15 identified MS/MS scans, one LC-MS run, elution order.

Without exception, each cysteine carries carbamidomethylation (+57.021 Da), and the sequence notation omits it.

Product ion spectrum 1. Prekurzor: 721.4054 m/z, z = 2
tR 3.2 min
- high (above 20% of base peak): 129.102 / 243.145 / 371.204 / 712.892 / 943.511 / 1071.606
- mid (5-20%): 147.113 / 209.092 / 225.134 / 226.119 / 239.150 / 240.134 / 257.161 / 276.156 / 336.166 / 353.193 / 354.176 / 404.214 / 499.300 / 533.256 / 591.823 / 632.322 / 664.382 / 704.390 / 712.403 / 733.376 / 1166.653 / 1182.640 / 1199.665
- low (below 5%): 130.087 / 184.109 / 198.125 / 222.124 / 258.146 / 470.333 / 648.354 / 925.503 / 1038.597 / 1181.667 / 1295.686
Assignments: 147.11 y1+, 276.16 y2+, 404.21 y4+, 533.26 y5+, 632.32 y6+, 733.38 y7+, 943.51 y9+, 1071.61 y10+, 1199.67 y11+, 664.38 y12++, 243.15 b2+, 371.20 b3+, 499.30 b4+, 1038.60 b9+, 1166.65 b11+, 1295.69 b12+, 648.35 b12++, 129.10 y1-H2O+, 130.09 y1-NH3+, 258.15 y2-H2O+, 925.50 y9-H2O+, 1182.64 y11-NH3+, 591.82 y11-NH3++, 225.13 b2-H2O+, 226.12 b2-NH3+, 353.19 b3-H2O+, 354.18 b3-NH3+, 712.40 parent-H2O++, 712.89 parent-NH3++, 257.16 int. KQ
Leading candidate: NKQKPITVEGAEK
Conf.: confident
Modifications: none | Order not shown by the fragments: P5-I6, G10-A11

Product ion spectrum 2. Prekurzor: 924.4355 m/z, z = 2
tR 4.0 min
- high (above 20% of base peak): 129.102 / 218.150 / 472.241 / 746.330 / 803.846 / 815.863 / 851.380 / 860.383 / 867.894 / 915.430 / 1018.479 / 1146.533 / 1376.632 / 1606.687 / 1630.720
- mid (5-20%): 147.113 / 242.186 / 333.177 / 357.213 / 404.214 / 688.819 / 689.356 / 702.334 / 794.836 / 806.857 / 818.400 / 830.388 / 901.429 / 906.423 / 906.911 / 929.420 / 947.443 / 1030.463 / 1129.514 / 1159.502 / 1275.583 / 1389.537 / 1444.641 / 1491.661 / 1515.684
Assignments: 147.11 y1+, 218.15 y2+, 333.18 y3+, 404.21 y4+, 689.36 y6+, 818.40 y7+, 947.44 y8+, 1018.48 y9+, 1146.53 y10+, 1275.58 y11+, 1376.63 y12+, 688.82 y12++, 1491.66 y13+, 746.33 y13++, 1606.69 y14+, 803.85 y14++, 867.89 y15++, 242.19 b2+, 357.21 b3+, 472.24 b4+, 702.33 b6+, 830.39 b7+, 901.43 b8+, 1030.46 b9+, 1159.50 b10+, 1444.64 b12+, 1515.68 b13+, 1630.72 b14+, 815.86 b14++, 851.38 b15++, 129.10 y1-H2O+, 1129.51 y10-NH3+, 794.84 y14-H2O++, 806.86 b14-H2O++, 915.43 parent-H2O++
Leading candidate: LKDDTEQAEEREADAK
Conf.: confident
Modifications: none | Order not shown by the fragments: R11-E12

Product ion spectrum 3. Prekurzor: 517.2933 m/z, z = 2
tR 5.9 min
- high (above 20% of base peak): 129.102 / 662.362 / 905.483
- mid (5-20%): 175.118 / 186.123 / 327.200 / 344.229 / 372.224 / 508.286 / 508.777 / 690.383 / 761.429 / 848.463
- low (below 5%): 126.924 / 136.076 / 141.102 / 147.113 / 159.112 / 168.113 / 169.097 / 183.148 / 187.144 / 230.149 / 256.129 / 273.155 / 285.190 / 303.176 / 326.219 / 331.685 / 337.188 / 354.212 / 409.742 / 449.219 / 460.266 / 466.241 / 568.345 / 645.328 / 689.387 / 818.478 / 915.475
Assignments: 175.12 y1+, 303.18 y2+, 466.24 y3+, 662.36 y5+, 331.69 y5++, 761.43 y6+, 848.46 y7+, 905.48 y8+, 186.12 b2+, 273.16 b3+, 372.22 b4+, 568.35 b6+, 449.22 y3-NH3+, 645.33 y5-NH3+, 168.11 b2-H2O+, 169.10 b2-NH3+, 256.13 b3-NH3+, 354.21 b4-H2O+, 344.23 a4+, 508.29 parent-H2O++, 508.78 parent-NH3++, 136.08 imm(Y)
Leading candidate: KGSVPVYQR
Conf.: confident
Modifications: none | Order not shown by the fragments: P5-V6

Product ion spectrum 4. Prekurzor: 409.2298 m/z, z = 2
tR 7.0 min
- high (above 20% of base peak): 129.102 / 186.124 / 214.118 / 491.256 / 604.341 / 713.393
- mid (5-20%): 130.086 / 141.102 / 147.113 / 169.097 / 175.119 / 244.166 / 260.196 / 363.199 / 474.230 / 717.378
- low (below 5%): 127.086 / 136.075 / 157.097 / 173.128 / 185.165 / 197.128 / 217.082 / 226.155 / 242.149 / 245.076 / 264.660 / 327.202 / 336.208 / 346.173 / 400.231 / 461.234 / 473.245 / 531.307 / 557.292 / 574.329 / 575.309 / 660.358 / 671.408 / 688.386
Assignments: 175.12 y1+, 363.20 y3+, 491.26 y4+, 604.34 y5+, 214.12 b2+, 327.20 b3+, 346.17 y3-NH3+, 473.25 y4-H2O+, 474.23 y4-NH3+, 186.12 a2+, 242.15 int. LQ
Leading candidate: NVLQSTR
Conf.: fairly confident
Modifications: none | Order not shown by the fragments: N1-V2, S5-T6

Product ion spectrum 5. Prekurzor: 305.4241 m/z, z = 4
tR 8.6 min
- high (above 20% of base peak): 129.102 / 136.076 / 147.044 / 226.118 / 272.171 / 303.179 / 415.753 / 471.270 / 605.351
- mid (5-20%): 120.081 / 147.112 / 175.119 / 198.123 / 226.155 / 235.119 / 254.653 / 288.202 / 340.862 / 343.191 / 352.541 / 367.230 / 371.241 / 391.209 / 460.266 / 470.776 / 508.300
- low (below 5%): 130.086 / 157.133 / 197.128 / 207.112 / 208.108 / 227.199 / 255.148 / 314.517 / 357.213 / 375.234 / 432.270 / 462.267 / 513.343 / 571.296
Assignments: 175.12 y1+, 272.17 y2+, 371.24 y3+, 508.30 y4+, 254.65 y4++, 605.35 y5+, 303.18 y5++, 367.23 y6++, 415.75 y7++, 352.54 y9+++, 255.15 y2-NH3+, 471.27 y8-NH3++, 197.13 int. VP, 198.12 int. PQ-CO, 226.12 int. PQ, 226.16 int. PK, 235.12 int. PH, 460.27 int. PKPH, 136.08 imm(Y)
Leading candidate: YPQPKPHVPR
Conf.: confident
Modifications: none | Order not shown by the fragments: P2-Q3

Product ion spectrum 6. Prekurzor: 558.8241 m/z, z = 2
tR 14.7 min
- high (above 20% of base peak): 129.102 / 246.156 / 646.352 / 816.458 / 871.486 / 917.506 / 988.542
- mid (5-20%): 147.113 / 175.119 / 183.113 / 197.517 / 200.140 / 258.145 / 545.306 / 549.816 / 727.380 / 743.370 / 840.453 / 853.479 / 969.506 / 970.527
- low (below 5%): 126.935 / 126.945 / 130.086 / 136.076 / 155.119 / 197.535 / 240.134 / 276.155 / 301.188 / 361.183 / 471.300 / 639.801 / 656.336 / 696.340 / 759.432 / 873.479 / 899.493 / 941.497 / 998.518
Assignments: 175.12 y1+, 246.16 y2+, 361.18 y3+, 545.31 y5+, 646.35 y6+, 759.43 y7+, 816.46 y8+, 917.51 y9+, 988.54 y10+, 200.14 b2+, 301.19 b3+, 871.49 b9+, 899.49 y9-H2O+, 970.53 y10-H2O+, 183.11 b2-NH3+, 853.48 b9-H2O+, 549.82 parent-H2O++
Leading candidate: KATGLTALDAR
Conf.: confident
Modifications: none | Order not shown by the fragments: A7-L8

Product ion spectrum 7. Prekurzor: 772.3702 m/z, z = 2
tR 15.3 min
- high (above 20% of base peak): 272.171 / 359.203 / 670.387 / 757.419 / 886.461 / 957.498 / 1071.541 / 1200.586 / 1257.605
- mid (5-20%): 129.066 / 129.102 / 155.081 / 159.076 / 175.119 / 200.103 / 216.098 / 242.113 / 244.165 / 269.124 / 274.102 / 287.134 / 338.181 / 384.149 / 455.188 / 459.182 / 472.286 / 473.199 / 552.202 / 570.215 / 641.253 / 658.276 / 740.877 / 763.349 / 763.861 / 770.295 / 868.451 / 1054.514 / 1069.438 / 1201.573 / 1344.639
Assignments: 175.12 y1+, 272.17 y2+, 359.20 y3+, 472.29 y4+, 670.39 y6+, 757.42 y7+, 886.46 y8+, 957.50 y9+, 1071.54 y10+, 1200.59 y11+, 1257.61 y12+, 1344.64 y13+, 129.07 b2+, 200.10 b3+, 287.13 b4+, 473.20 b6+, 658.28 b8+, 868.45 y8-H2O+, 1054.51 y10-NH3+, 269.12 b4-H2O+, 455.19 b6-H2O+, 570.22 b7-NH3+, 641.25 b8-NH3+, 770.30 b9-NH3+, 763.86 parent-NH3++, 159.08 int. AS, 216.10 int. GAS, 274.10 int. SGE
Leading candidate: AGASGENAESPTISPR
Conf.: confident
Modifications: none | Order not shown by the fragments: A1-G2, P11-T12

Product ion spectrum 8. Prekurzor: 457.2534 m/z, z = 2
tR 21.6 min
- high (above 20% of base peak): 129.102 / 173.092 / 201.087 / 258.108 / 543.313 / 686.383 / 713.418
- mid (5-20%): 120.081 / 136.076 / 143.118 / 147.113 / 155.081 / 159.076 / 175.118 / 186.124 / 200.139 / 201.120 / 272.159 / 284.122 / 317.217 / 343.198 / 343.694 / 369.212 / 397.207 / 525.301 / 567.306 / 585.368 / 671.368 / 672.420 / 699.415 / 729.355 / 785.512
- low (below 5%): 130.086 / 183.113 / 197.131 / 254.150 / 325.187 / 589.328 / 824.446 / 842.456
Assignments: 147.11 y1+, 317.22 y3+, 543.31 y5+, 272.16 y5++, 713.42 y7+, 842.46 y8+, 201.09 b2+, 258.11 b3+, 129.10 y1-H2O+, 130.09 y1-NH3+, 525.30 y5-H2O+, 824.45 y8-H2O+, 173.09 a2+, 284.12 int. PEG, 397.21 int. EGIP
Leading candidate: AEGIPEGLK
Conf.: confident
Modifications: none | Order not shown by the fragments: P5-E6, G7-L8

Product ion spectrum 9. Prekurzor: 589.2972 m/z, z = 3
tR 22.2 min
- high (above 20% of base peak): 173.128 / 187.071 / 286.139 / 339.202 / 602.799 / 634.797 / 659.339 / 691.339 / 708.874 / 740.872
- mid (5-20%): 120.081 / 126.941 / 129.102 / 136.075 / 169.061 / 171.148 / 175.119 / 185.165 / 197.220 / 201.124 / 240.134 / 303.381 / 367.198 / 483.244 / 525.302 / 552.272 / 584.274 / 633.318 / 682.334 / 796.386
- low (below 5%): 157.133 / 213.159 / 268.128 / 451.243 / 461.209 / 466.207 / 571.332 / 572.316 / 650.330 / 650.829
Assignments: 175.12 y1+, 466.21 y4+, 483.24 y8++, 584.27 y10++, 634.80 y11++, 691.34 y12++, 740.87 y13++, 187.07 b2+, 286.14 b3+, 796.39 b15++, 451.24 y8-CH4SO++, 552.27 y10-CH4SO++, 602.80 y11-CH4SO++, 659.34 y12-CH4SO++, 682.33 y12-H2O++, 708.87 y13-CH4SO++, 169.06 b2-H2O+, 268.13 b3-H2O+, 367.20 b4-H2O+, 173.13 int. IS-CO, 185.17 int. VL-CO, 201.12 int. IS, 213.16 int. VL
Leading candidate: EGVVLTSDRETISM[+15.9949]GR
Conf.: confident
Modifications: oxidation on M14 | Order not shown by the fragments: E1-G2, S7-D8, R9-I12, S13-G15

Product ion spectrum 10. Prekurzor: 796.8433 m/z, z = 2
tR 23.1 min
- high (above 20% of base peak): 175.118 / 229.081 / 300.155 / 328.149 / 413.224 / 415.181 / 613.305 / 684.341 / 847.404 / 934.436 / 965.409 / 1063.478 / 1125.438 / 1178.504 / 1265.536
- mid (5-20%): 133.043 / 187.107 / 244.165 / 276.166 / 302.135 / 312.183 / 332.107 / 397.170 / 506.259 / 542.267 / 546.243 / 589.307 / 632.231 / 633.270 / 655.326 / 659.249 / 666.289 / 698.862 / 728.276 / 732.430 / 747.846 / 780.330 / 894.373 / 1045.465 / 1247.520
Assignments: 175.12 y1+, 413.22 y3+, 542.27 y4+, 613.31 y5+, 684.34 y6+, 847.40 y7+, 934.44 y8+, 1063.48 y9+, 1178.50 y10+, 1265.54 y11+, 633.27 y11++, 229.08 b2+, 328.15 b3+, 415.18 b4+, 659.25 b6+, 1045.47 y9-H2O+, 1247.52 y11-H2O+, 397.17 b4-H2O+, 728.28 b7-H2O+, 300.16 a3+, 187.11 int. VS, 302.14 int. DVS, 332.11 int. SDE
Leading candidate: [+42.0106]-ADVSDESYAAETHR
Conf.: confident
Modifications: acetylation on the N-terminus | Order not shown by the fragments: A1-D2, T12-H13

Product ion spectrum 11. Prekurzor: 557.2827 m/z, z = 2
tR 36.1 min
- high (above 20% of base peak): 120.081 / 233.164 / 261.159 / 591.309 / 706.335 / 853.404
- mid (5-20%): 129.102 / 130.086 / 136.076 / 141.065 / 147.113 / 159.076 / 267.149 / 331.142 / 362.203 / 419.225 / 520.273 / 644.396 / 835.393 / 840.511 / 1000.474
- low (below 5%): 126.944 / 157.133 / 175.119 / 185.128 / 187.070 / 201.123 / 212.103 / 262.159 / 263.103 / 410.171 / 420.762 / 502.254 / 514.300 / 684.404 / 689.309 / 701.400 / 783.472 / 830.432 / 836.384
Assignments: 147.11 y1+, 362.20 y3+, 419.23 y4+, 520.27 y5+, 591.31 y6+, 706.34 y7+, 1000.47 y9+, 261.16 b2+, 853.40 b8+, 129.10 y1-H2O+, 130.09 y1-NH3+, 689.31 y7-NH3+, 836.38 y8-NH3+, 835.39 b8-H2O+, 233.16 a2+, 141.07 int. TG-H2O, 159.08 int. TG, 187.07 int. DA, 263.10 int. FD, 410.17 int. FFD, 120.08 imm(F)
Leading candidate: LFFDATGTNK
Conf.: confident
Modifications: none | Order not shown by the fragments: none

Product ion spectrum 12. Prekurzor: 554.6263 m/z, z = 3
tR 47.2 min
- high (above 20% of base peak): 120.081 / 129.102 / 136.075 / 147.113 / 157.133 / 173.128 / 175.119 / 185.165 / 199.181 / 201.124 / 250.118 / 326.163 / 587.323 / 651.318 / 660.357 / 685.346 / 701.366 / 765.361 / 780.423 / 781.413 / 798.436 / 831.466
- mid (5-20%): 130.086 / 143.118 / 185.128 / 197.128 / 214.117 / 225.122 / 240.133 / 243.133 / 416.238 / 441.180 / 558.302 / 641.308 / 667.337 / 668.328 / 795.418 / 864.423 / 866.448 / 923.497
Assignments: 147.11 y1+, 441.18 y3+, 651.32 y5+, 326.16 y5++, 765.36 y6+, 864.42 y7+, 685.35 b6+, 798.44 b7+, 129.10 y1-H2O+, 130.09 y1-NH3+, 587.32 y5-CH4SO+, 701.37 y6-CH4SO+, 240.13 b2-NH3+, 120.08 b2-H2O++, 667.34 b6-H2O+, 668.33 b6-NH3+, 780.42 b7-H2O+, 781.41 b7-NH3+, 214.12 int. VN, 225.12 int. EL-H2O, 243.13 int. EL
Leading candidate: QKELEGIVNPIM[+15.9949]M[+15.9949]K
Conf.: fairly confident
Modifications: oxidation on M12 and oxidation on M13 | Order not shown by the fragments: Q1-G6, P10-I11

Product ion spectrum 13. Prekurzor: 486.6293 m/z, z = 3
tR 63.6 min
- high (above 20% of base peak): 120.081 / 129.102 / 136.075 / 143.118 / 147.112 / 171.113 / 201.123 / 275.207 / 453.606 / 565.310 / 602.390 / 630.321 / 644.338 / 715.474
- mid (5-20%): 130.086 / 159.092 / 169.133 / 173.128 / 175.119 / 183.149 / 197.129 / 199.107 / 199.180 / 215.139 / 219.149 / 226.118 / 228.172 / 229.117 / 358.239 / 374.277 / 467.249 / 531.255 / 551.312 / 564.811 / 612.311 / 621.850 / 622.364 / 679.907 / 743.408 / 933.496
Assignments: 147.11 y1+, 275.21 y2+, 374.28 y3+, 602.39 y5+, 715.47 y6+, 358.24 y6++, 679.91 y12++, 453.61 y12+++, 197.13 b2+, 630.32 b6+, 743.41 b7+, 129.10 y1-H2O+, 130.09 y1-NH3+, 622.36 y11-H2O++, 612.31 b6-H2O+, 169.13 a2+, 201.12 int. ID-CO, 226.12 int. PQ, 228.17 int. VK, 229.12 int. ID, 531.26 int. PQGTF, 644.34 int. PQGTFL, 120.08 imm(F)
Leading candidate: VPQGTFLIDIVKK
Conf.: confident
Modifications: none | Order not shown by the fragments: Q3-F6, D9-I10

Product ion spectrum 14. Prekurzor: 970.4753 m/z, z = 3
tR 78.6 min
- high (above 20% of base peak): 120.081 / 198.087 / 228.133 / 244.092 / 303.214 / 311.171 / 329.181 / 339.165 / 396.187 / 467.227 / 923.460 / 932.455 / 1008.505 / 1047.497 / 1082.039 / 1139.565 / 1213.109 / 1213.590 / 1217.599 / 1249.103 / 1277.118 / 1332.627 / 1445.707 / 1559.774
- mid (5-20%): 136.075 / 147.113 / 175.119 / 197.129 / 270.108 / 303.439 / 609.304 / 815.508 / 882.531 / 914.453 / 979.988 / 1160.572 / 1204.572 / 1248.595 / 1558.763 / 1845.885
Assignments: 147.11 y1+, 303.21 y2+, 932.46 y7+, 1047.50 y8+, 1160.57 y9+, 1217.60 y10+, 609.30 y10++, 1332.63 y11+, 1445.71 y12+, 1845.89 y16+, 923.46 y16++, 979.99 y17++, 1008.51 y18++, 1082.04 y19++, 1139.57 y20++, 1213.11 y21++, 1248.60 y22++, 1277.12 y23++, 244.09 b3+, 329.18 y5-NH3++, 914.45 y7-H2O+, 339.17 b4-H2O+, 396.19 b5-H2O+, 467.23 b6-H2O+, 1204.57 b13-H2O+, 1559.77 b16-H2O+, 228.13 int. GGL, 120.08 imm(F), 1249.10 y22++ iso1
Leading candidate: EGGLGAFDFGLGTELLDGIDEEELERK
Conf.: confident
Modifications: none | Order not shown by the fragments: E1-G3, G12-L15, E21-E25

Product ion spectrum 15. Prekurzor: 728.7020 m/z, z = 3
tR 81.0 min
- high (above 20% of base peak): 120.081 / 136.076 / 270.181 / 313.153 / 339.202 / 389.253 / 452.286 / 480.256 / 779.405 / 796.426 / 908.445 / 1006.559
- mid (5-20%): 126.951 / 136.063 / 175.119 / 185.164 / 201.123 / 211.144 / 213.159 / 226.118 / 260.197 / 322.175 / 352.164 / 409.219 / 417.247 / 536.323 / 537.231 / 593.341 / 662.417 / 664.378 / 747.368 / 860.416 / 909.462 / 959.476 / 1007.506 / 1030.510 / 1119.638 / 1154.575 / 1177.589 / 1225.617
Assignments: 175.12 y1+, 409.22 y3+, 480.26 y4+, 593.34 y5+, 664.38 y6+, 779.41 y7+, 908.45 y8+, 1007.51 y9+, 1154.58 y10+, 1225.62 y11+, 860.42 b9+, 959.48 b10+, 1030.51 b11+, 1177.59 b12+, 417.25 int. VAFV, 120.08 imm(F), 136.08 imm(Y)
Leading candidate: AGLSGDPVYVAFVEDAIAYAR
Conf.: confident
Modifications: none | Order not shown by the fragments: A1-Y9, Y19-A20

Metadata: Proteolysis: trypsin. The experiment used HCD for fragmentation.